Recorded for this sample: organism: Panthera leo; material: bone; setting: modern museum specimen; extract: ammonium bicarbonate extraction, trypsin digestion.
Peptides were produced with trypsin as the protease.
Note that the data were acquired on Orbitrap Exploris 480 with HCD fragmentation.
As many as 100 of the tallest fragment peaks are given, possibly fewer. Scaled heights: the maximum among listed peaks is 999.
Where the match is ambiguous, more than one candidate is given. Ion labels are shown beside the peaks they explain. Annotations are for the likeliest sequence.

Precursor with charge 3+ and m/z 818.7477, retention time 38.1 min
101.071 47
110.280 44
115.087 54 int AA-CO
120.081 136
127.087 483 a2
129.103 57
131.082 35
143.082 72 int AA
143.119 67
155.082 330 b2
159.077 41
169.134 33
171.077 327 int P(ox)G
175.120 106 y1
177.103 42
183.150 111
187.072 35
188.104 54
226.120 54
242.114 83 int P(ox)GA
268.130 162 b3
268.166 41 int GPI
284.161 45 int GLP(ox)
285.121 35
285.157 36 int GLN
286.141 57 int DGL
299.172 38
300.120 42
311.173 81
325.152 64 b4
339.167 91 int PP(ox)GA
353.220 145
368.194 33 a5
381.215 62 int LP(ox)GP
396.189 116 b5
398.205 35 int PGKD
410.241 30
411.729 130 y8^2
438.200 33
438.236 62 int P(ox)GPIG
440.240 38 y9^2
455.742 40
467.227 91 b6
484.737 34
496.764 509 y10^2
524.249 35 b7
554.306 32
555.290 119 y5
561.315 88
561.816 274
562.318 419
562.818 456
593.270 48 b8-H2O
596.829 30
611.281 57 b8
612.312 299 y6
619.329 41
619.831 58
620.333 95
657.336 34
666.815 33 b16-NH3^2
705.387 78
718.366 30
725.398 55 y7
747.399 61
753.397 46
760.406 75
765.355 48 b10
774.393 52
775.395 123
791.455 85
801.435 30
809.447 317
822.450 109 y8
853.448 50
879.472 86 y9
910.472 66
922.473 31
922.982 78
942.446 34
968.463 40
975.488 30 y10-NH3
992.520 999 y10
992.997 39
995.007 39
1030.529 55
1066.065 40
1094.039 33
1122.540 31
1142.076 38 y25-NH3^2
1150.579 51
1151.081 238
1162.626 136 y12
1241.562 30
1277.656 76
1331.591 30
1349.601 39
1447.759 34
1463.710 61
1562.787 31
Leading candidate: GPP(ox)GAAGSPGKDGLNGLP(ox)GPIGP(ox)P(ox)GPR (speculative) / GPP(ox)GAAGSPGKDGLNGLP(ox)GPIGPP(ox)GP(ox)R (speculative)
Too few site-determining ions to place the modification firmly.